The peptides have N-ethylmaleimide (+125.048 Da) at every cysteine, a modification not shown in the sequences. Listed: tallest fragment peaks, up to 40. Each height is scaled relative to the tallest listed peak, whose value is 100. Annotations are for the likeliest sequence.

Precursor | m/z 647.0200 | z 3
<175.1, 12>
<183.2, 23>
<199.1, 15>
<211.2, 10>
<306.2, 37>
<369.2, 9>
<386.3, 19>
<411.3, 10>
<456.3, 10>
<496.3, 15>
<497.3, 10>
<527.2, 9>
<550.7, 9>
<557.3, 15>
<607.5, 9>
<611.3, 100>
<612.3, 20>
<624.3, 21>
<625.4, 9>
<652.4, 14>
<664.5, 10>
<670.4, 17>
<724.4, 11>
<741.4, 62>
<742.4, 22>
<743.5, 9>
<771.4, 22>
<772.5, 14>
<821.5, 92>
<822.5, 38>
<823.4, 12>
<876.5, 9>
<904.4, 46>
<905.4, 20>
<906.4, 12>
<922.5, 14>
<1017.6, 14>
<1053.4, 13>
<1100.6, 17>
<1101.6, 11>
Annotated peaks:
- y1, 175.1
- y3, 386.3
- y5, 611.3
- y5++, 306.2
- y6, 724.4
- y7, 821.5
- y7++, 411.3
- y8, 922.5
- b3, 456.3
- b4, 557.3
- b5, 670.4
- b6, 741.4
- b7, 904.4
- b8, 1017.6
- y3-NH3, 369.2
- y4-H2O, 496.3
- b5-H2O, 652.4
- b9-H2O, 1100.6
- a7, 876.5
- y5 M+1, 612.3
- y7 M+1, 822.5
- b7 M+1, 905.4
- b9-H2O M+1, 1101.6
Proposed sequence: [Acetyl]-IYHTIAYLTPLPQPNR (likely)
Observed mass: 1938.038 Da

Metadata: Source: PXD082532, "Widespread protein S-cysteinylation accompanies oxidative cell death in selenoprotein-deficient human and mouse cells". The study covers Homo sapiens and Mus musculus. Sample details: extract: in-gel tryptic digest. The protease here was trypsin. Spectra were recorded on Orbitrap Fusion Lumos using HCD fragmentation. Fragments were measured at unit resolution, so match them within 0.5 m/z.